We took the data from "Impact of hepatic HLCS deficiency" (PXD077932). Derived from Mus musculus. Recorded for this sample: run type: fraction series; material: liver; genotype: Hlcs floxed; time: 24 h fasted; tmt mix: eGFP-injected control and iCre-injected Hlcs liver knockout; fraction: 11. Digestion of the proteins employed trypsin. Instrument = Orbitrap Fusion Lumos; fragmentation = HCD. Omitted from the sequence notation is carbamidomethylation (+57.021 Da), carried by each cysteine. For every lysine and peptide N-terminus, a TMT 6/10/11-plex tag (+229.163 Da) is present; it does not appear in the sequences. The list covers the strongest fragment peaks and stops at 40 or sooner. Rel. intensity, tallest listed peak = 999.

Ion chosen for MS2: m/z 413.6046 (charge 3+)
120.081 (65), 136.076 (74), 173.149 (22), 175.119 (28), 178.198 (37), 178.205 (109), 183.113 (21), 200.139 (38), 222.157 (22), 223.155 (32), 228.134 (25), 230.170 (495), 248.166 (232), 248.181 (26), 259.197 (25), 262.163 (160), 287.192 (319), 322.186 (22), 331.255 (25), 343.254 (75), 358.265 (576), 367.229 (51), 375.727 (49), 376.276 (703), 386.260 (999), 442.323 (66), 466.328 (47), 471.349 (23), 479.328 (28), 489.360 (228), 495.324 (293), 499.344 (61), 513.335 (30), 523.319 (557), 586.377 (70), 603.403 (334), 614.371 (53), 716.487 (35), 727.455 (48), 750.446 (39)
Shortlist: {"GVHINIK": "99%"}
PTMs: only the fixed ones | Elemental formula: C51[13C]8H101N13[15N]2O13 | Precursor mass error: +0.6 ppm | Cleavages seen: 6 of 6 | Source protein: Tyrosine-protein kinase Mer (Mertk, Q60805) | Protein positions: 270-276 | Protein's organism: Mus musculus | Precursor neutral mass: 1237.792 Da | Order not fixed by the main ion series: none
Marked peaks: y(1) at 376.276 | y(2) at 489.360 | y(3) at 603.403 | y(4) at 716.487 | b(1) at 287.192 | b(2) at 386.260 | b(3) at 523.319 | b(3)++ at 262.163 | b(5) at 750.446 | b(5)++ at 375.727 | y(2)-H2O at 471.349 | y(3)-NH3 at 586.377 | a(1) at 259.197 | a(2) at 358.265 | a(3) at 495.324 | int IN-CO at 200.139 | int IN at 228.134 | intact tag at 230.170